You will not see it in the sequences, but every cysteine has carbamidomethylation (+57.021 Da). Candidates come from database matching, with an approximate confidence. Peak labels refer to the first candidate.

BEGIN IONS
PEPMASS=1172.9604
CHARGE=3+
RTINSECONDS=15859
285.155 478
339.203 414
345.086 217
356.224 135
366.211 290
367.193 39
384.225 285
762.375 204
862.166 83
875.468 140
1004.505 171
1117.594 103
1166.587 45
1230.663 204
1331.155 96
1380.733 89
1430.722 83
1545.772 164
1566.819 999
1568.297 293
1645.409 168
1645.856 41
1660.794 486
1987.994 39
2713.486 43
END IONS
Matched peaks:
ion	m/z
y27++	1566.82
y14	1660.79
b3	285.16
b4-H2O	366.21
b4	384.23
y6	762.38
y10	1230.66
y8	1004.51
y13	1545.77
y7	875.47
y9	1117.59
b4-NH3	367.19
y17	1987.99
Match: QVGVPYIVVFLNKADLVDDAELLELVEMEVR via the M+1 peak, 90%
Mods: none | Formula: C160H259N37O49S | Observed mass: 3515.859 Da (M+1 peak) | Order taken from the database: Q1-G3, P5-A14, D15-V17, D19-E21, V26-R31

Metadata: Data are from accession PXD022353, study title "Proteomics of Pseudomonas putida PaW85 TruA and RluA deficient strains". Organism: Pseudomonas putida KT2440. The proteins had been digested by trypsin. Spectra from LTQ Orbitrap XL.